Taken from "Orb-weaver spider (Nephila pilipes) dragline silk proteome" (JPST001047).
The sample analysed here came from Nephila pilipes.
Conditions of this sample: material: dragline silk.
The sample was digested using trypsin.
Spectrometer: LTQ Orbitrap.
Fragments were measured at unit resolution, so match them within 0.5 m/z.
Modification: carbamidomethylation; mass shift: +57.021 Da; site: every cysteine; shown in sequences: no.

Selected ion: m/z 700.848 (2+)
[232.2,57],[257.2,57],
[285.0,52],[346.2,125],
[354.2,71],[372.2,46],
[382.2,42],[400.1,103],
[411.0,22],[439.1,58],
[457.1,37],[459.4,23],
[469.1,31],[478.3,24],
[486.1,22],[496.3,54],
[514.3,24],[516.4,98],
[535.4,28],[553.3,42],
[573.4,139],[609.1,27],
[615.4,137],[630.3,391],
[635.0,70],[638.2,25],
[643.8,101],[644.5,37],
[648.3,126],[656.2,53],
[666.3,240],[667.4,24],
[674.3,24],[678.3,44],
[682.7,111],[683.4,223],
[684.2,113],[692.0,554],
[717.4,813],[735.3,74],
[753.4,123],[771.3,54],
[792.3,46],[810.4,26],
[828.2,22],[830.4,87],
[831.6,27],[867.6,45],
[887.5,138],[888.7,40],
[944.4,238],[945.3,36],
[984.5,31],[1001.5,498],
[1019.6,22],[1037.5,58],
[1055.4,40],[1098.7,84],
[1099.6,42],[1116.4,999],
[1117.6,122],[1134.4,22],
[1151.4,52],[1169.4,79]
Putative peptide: GGGLN[+0.9840]GGGLSGGGLNGR (99%)
Modified residues: deamidation on N5
Chemical formula: C55H93N21O22
Calculated mass: 1399.6804 Da
Matched intensity: 79%
Backbone bonds with an ion: 14 of 16
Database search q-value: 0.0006
Protein: Uncharacterized protein (NPIL_72661, A0A8X6MMH5)
Residues: 125-141
Taxon: Nephila pilipes
Order taken from the database: G16-R17
Peak assignments: 232.2 [y2], 257.2 [a4], 285.0 [b4], 346.2 [y3], 372.2 [a5], 382.2 [b5-H2O], 400.1 [b5], 439.1 [b6-H2O], 457.1 [b6], 459.4 [y4], 486.1 [a7], 496.3 [b7-H2O], 514.3 [b7], 516.4 [y5], 553.3 [b8-H2O], 573.4 [y6], 615.4 [y14(2+)], 630.3 [y7], 643.8 [y15(2+)], 666.3 [b9-H2O], 692.0 [precursor-H2O(2+)], 717.4 [y8], 753.4 [b10-H2O], 771.3 [b10], 810.4 [b11-H2O], 830.4 [y9], 887.5 [y10], 888.7 [y10 isotope], 944.4 [y11], 945.3 [y11 isotope], 984.5 [y12-NH3], 1001.5 [y12], 1037.5 [b14-H2O], 1116.4 [y13], 1117.6 [y13 isotope], 1151.4 [b15-H2O]